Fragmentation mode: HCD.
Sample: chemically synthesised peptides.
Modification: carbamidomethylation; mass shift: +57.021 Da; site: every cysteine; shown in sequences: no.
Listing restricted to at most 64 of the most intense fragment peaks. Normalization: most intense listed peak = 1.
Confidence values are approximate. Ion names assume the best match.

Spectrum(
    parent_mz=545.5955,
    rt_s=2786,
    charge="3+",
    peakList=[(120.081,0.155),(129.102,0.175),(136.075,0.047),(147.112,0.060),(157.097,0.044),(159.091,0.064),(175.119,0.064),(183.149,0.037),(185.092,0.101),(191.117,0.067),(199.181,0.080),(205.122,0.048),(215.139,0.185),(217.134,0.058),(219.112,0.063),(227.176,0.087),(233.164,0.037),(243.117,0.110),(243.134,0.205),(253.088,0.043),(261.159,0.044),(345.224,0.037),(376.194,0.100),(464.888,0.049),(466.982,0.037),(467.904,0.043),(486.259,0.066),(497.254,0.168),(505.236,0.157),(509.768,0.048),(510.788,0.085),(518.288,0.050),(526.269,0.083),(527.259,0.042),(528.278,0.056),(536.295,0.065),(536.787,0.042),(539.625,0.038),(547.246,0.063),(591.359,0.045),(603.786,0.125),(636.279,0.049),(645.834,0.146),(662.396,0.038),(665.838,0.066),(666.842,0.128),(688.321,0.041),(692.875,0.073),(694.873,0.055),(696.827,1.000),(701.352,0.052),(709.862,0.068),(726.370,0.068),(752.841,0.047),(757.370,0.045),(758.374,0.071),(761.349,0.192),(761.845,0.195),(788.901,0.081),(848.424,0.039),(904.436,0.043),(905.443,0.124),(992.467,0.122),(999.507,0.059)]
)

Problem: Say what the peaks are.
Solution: [(175.119, "y1 +R"), (376.194, "y4 +GSG"), (505.236, "y5 +E"), (636.279, "y6 +M"), (547.246, "y9^2 +RDW"), (603.786, "y10^2 +L"), (696.827, "y11^2 +W"), (464.888, "y11^3"), (761.349, "y12^2 +E"), (243.134, "b2 +LE"), (999.507, "b7"), (752.841, "y12-NH3^2"), (215.139, "a2"), (159.091, "imm W"), (761.845, "y12^2 iso1")]

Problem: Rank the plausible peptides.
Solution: LEWLRDWMEGSGR
Conf.: near certain, 99%